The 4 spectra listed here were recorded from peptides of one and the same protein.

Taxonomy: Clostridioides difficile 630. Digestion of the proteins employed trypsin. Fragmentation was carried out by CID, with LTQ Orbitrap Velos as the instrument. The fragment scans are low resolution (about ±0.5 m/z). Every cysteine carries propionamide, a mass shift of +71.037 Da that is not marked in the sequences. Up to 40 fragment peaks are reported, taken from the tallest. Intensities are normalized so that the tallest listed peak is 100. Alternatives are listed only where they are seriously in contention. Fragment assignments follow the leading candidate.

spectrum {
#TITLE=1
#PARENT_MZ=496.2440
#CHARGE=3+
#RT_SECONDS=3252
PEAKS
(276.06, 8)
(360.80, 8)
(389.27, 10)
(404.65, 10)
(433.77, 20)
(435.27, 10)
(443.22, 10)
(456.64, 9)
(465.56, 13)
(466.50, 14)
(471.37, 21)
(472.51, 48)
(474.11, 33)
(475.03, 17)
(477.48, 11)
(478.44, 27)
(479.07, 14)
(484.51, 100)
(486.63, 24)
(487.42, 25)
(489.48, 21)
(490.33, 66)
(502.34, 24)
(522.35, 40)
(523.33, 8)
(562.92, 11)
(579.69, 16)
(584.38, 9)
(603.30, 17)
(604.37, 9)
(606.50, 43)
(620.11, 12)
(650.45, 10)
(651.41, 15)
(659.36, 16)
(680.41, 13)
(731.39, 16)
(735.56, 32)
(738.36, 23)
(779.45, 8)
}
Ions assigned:
- y(3), 435.27
- y(4), 522.35
- y(5), 651.41
- y(6), 738.36
- y(7)++, 433.77
- y(9)++, 562.92
- y(10)++, 606.50
- b(2), 276.06
- b(5)-H2O, 603.30
- precursor-H2O+++, 490.33
- y(4) iso1, 523.33
- b(5)-H2O iso1, 604.37
Assignment: QFSEEKSESFIR - 99%

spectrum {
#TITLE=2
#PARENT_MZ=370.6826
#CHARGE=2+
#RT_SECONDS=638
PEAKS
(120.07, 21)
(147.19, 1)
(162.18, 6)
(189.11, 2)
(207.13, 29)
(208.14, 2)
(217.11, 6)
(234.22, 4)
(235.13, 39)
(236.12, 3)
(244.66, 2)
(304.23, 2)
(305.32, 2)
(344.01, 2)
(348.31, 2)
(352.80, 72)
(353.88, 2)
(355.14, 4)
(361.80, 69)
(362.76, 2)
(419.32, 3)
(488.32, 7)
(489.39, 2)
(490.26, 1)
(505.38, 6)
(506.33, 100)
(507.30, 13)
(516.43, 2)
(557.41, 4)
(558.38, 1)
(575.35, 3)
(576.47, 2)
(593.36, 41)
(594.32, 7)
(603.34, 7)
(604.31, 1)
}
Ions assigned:
- y(1), 147.19
- y(2), 234.22
- y(5), 506.33
- y(6), 593.36
- b(2), 235.13
- b(5), 507.30
- b(6), 594.32
- y(5)-H2O, 488.32
- y(6)-H2O, 575.35
- b(3)-H2O, 304.23
- a(2), 207.13
- precursor-H2O++, 361.80
Assignment: FSSNASK - 99%

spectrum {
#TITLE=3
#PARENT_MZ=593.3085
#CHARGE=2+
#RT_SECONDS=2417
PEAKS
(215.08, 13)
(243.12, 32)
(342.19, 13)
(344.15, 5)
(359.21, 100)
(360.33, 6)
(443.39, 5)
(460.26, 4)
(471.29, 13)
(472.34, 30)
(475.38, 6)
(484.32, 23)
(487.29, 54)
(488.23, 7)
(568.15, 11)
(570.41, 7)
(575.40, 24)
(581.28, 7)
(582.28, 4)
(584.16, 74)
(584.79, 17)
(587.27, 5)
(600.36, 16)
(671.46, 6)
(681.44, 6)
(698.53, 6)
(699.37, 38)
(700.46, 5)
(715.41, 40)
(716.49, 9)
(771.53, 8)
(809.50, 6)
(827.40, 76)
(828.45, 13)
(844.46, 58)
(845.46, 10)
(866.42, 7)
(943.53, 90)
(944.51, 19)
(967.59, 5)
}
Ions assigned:
- y(3), 359.21
- y(4), 487.29
- y(5), 600.36
- y(6), 715.41
- y(7), 844.46
- y(8), 943.53
- y(8)++, 472.34
- b(2), 243.12
- b(3), 342.19
- b(4), 471.29
- b(6), 699.37
- b(7), 827.40
- b(5)-H2O, 568.15
- b(6)-H2O, 681.44
- b(7)-H2O, 809.50
- a(2), 215.08
- a(4), 443.39
- a(6), 671.46
- precursor-H2O++, 584.16
- y(3) iso1, 360.33
- y(4) iso1, 488.23
- b(6) iso1, 700.46
- y(6) iso1, 716.49
- b(7) iso1, 828.45
- y(7) iso1, 845.46
- y(8) iso1, 944.51
Assignment: LEVEDIQPSR - 99%

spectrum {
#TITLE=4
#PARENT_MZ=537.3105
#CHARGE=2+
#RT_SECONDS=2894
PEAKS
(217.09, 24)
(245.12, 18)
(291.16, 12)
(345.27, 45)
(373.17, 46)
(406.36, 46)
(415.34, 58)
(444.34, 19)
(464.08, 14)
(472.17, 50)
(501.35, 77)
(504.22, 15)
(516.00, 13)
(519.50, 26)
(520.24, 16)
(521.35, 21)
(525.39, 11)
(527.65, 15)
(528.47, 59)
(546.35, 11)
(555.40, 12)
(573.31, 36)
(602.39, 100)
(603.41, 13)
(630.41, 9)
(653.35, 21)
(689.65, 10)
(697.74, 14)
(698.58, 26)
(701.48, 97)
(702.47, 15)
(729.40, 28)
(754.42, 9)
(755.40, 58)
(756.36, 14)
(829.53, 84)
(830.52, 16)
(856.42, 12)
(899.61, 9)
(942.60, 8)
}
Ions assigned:
- y(4), 444.34
- y(5), 501.35
- y(6), 602.39
- y(7), 701.48
- y(8), 829.53
- y(8)++, 415.34
- y(9), 942.60
- b(2), 245.12
- b(3), 373.17
- b(5), 573.31
- b(6), 630.41
- b(7), 729.40
- b(9), 899.61
- b(5)-H2O, 555.40
- a(2), 217.09
- y(3) or a(3), 345.27
- b(4) or y(9)++, 472.17
- precursor-H2O++, 528.47
- y(6) iso1, 603.41
- y(7) iso1, 702.47
- y(8) iso1, 830.52
Assignment: MLQVTGVGLR - 99%

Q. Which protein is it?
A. ABC-type transport system, ATP-binding protein (CD630_20680, Q188D7).

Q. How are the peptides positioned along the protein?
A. MLQVTGVGLR (1-10), FSSNASK (273-279), LEVEDIQPSR (293-302), QFSEEKSESFIR (408-419).

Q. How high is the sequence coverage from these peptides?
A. Coverage 7% (39/541 residues).